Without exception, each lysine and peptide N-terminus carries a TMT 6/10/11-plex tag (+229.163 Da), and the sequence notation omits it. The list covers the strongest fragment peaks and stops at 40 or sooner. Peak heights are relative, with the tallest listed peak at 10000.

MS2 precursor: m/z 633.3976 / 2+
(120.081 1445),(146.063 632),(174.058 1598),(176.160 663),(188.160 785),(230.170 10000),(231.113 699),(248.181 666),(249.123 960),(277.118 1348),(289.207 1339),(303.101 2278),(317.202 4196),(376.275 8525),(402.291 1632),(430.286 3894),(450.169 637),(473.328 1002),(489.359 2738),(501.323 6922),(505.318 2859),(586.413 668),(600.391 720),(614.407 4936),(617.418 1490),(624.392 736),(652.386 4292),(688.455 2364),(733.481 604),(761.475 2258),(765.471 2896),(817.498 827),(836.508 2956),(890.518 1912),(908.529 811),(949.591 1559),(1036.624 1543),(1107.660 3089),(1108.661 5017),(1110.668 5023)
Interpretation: SLALFEK
Confidence in the match: very strong
Alternative assignments: -
Mods: only the fixed ones; Formula: C54[13C]8H102N10[15N]2O15; Calculated monoisotopic mass: 1264.7797 Da; Matched intensity: 68%; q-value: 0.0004; Source protein: Multidrug resistance protein homolog 65 (Mdr65, Q00748); Protein positions: 663-669; Organism: Drosophila melanogaster; Neutral mass: 1264.781 Da; Order not fixed by the main ion series: none
Fragment assignments:
mz,ion
120.081,immonium F
230.170,cleaved tag
249.123,internal-FE-CO
277.118,internal-FE
289.207,a1
317.202,b1
376.275,y1
402.291,a2
430.286,b2
473.328,a3
501.323,b3
505.318,y2
586.413,a4
614.407,b4
624.392,precursor-H2O 2+
652.386,y3
733.481,a5
761.475,b5
765.471,y4
836.508,y5
890.518,b6
949.591,y6

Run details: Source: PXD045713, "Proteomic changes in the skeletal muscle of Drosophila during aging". Organism: Drosophila melanogaster. Conditions of this sample: run type: fraction series; strain: w1118; material: thorax (skeletal muscle), male; mixed conditions: age 1 week and 8 weeks; fraction: 8. The digestion used trypsin. Acquisition details: instrument Orbitrap Fusion, fragmentation HCD.